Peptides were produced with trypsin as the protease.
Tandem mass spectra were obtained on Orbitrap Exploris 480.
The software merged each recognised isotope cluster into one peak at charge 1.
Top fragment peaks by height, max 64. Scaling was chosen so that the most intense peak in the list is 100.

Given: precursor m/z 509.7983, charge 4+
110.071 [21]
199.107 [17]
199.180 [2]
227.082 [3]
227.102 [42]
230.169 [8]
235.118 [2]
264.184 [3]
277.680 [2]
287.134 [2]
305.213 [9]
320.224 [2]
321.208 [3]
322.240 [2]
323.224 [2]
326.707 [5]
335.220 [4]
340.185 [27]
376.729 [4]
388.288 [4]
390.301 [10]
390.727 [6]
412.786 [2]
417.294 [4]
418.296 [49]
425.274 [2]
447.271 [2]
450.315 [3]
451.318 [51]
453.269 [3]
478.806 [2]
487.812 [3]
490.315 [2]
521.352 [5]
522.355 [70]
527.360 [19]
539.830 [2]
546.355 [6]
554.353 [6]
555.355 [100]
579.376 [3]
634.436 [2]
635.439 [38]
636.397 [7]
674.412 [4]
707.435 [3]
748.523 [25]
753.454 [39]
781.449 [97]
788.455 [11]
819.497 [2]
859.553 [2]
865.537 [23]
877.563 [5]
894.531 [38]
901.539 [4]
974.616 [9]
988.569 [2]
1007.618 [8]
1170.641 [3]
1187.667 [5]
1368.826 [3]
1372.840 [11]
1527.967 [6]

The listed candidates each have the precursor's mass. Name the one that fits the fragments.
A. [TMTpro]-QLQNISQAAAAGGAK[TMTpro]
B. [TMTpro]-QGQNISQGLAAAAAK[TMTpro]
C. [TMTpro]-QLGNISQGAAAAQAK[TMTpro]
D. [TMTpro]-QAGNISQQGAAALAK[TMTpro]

A, i.e. [TMTpro]-QLQNISQAAAAGGAK[TMTpro]. Matches (b and y ions) = 11 for A, 2 for B, 3 for C and 4 for D.

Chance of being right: 98%
Ion assignments: 305.213 (tag ion) | 451.318 (y1) | 522.355 (y2) | 546.355 (b2) | 579.376 (y3) | 636.397 (y4) | 674.412 (b3) | 707.435 (y5) | 788.455 (b4) | 901.539 (b5) | 988.569 (b6) | 1170.641 (b8-17) | 1187.667 (b8)